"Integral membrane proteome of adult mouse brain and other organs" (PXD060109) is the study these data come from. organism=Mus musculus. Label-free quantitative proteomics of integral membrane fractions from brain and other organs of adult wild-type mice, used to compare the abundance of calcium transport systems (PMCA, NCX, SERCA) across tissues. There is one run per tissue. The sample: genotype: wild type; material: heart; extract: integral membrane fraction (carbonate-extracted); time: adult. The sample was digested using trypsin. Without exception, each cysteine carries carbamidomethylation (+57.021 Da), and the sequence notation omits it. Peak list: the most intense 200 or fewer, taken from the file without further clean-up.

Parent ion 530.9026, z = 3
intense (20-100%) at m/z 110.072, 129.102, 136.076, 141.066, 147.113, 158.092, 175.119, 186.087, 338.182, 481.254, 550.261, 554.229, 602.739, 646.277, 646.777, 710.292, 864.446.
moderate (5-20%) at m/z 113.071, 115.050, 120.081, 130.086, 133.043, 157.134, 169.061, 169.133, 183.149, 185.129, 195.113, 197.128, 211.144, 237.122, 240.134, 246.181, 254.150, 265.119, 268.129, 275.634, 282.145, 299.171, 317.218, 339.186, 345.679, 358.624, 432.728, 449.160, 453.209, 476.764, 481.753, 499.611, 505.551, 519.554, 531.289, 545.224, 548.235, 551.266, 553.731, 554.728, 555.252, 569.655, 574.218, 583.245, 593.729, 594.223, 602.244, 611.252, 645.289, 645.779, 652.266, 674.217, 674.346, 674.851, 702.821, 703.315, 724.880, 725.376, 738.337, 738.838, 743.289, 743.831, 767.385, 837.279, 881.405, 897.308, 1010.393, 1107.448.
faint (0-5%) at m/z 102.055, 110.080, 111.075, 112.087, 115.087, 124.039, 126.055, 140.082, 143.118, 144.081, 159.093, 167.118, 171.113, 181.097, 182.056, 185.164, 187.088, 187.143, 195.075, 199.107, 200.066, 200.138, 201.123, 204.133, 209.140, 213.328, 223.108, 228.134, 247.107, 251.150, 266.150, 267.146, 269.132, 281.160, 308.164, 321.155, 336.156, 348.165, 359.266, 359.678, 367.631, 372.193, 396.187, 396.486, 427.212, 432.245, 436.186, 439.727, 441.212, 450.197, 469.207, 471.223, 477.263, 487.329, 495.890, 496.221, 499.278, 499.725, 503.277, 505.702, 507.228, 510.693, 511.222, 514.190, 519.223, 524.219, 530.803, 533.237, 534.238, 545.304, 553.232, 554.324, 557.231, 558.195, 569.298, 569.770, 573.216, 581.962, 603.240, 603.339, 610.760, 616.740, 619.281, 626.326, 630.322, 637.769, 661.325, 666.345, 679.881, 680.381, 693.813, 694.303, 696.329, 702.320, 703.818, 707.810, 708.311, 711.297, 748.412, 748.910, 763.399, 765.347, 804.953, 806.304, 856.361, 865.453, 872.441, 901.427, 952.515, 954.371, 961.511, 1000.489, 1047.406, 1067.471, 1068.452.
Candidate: no peptide assigned